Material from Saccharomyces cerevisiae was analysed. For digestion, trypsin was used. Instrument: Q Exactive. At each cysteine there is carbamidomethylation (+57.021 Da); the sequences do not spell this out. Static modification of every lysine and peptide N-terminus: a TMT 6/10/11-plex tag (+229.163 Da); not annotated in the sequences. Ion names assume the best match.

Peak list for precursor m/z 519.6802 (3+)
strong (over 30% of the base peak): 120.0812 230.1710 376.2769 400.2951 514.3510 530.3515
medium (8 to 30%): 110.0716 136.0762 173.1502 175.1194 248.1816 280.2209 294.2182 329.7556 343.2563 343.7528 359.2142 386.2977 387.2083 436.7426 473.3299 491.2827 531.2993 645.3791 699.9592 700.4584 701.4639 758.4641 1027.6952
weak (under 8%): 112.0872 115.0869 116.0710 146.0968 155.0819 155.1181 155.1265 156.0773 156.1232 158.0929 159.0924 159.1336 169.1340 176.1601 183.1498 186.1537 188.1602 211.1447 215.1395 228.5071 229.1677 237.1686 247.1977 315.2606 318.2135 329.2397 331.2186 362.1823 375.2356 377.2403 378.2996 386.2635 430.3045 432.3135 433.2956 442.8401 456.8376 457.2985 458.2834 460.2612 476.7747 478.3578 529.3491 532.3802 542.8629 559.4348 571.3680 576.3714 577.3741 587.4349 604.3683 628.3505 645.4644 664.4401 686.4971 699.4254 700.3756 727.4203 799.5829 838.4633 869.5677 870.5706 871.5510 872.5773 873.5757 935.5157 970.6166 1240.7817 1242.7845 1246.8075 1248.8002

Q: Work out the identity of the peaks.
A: y1 +K = 376.2769 | y2 +P = 473.3299 | y2++ = 237.1686 | y3 +G = 530.3515 | y4 +D = 645.3791 | y5 +I = 758.4641 | y6 +L = 871.5510 | y7 +V = 970.6166 | b1 +K = 587.4349 | b1++ = 294.2182 | b2 +V = 686.4971 | b2++ = 343.7528 | b3 +L = 799.5829 | b3++ = 400.2951 | b4++ +I = 456.8376 | b5 +D = 1027.6952 | b5++ = 514.3510 | b6++ +G = 542.8629 | y4-NH3 = 628.3505 | a1 = 559.4348 | cleaved tag = 230.1710

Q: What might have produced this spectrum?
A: KVLIDGPK
Reliability: 99%

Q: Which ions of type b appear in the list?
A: b1, b2, b3, b4, b5 and b6.

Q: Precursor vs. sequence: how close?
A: Calc. m/z 519.6829, error -5.3 ppm.